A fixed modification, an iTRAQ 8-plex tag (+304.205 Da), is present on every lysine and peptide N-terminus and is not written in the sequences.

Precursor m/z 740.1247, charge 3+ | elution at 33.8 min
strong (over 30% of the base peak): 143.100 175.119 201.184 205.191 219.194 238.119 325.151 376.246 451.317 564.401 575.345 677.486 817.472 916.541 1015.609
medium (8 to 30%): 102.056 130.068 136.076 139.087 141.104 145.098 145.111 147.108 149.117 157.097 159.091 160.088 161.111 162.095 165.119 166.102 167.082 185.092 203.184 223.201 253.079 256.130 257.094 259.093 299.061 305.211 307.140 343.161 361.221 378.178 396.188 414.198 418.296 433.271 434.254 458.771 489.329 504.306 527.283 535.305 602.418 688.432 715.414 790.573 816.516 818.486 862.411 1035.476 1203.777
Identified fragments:
451.317	y1
564.401	y2
677.486	y3
790.573	y4
433.271	b1
504.306	b2
575.345	b3
688.432	b4
817.472	b5
916.541	b6
1015.609	b7
238.119	internal PSA-H2O
256.130	internal PSA
343.161	internal PSAS
414.198	internal PSASA
527.283	internal PSASAL
102.056	immonium E
305.211	cleaved tag
Ranking:
- QAAIEVVPSASALIIK	confident
Mods: only the fixed ones; Molecular formula: C87[13C]14H176N24[15N]2O28; Theoretical neutral mass: 2217.3558 Da; Explained intensity: 41%; Bond coverage: 11 of 15; Observed mass: 2217.352 Da; Stretches of unproven order: P8-A12

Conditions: Species sampled: Acanthochromis polyacanthus. Conditions of this sample: material: whole brain; time: juvenile, 5 weeks old; extract: protein, tryptic peptides, SCX fractionated; mixed channels: control and elevated CO2 (short-term, long-term, inter-generational) for sensitive and tolerant parental phenotypes. Protein cleavage by trypsin. Spectra from Q Exactive HF.